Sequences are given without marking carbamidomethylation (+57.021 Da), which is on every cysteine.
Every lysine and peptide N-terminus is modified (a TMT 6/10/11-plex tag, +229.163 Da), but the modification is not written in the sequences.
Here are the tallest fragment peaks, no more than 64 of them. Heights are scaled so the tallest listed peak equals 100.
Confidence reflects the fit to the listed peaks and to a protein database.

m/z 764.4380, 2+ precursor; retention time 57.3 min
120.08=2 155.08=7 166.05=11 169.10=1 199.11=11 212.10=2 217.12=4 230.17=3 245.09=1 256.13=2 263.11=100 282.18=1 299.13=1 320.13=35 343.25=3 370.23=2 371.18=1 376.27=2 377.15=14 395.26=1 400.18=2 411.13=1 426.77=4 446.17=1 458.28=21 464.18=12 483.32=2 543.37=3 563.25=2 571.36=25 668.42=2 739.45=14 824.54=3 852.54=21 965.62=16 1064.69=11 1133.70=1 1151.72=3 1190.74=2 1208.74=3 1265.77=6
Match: LDIPAILVSGGPM(ox) (confidence 99%)
Calculated monoisotopic mass: 1526.8581 Da; Precursor mass error: +2.2 ppm; Protein match: Dihydroxy-acid dehydratase (ilvD, A0A6P1ZKK4); Residues: 133-145; Neutral mass: 1526.861 Da; Specificity: one end was not made by the enzyme
Identified fragments:
* 166.05 = y1
* 263.11 = y2
* 320.13 = y3
* 377.15 = y4
* 464.18 = y5
* 563.25 = y6
* 343.25 = b1
* 458.28 = b2
* 571.36 = b3
* 668.42 = b4
* 739.45 = b5
* 852.54 = b6
* 965.62 = b7
* 1064.69 = b8
* 1151.72 = b9
* 1208.74 = b10
* 1265.77 = b11
* 199.11 = y2-CH4SO
* 245.09 = y2-H2O
* 256.13 = y3-CH4SO
* 400.18 = y5-CH4SO
* 446.17 = y5-H2O
* 1133.70 = b9-H2O
* 1190.74 = b10-H2O
* 543.37 = a3
* 824.54 = a6
* 155.08 = internal GP
* 169.10 = internal PA
* 212.10 = internal GGP
* 282.18 = internal IPA
* 299.13 = internal SGGP
* 395.26 = internal IPAI
* 230.17 = tag ion

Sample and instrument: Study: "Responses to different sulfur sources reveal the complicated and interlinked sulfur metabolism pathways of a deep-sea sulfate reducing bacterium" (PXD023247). Taxonomy: Oceanidesulfovibrio marinus. The protein sample was treated with trypsin for digestion. Fragment spectra were generated by HCD and measured on Q Exactive Plus.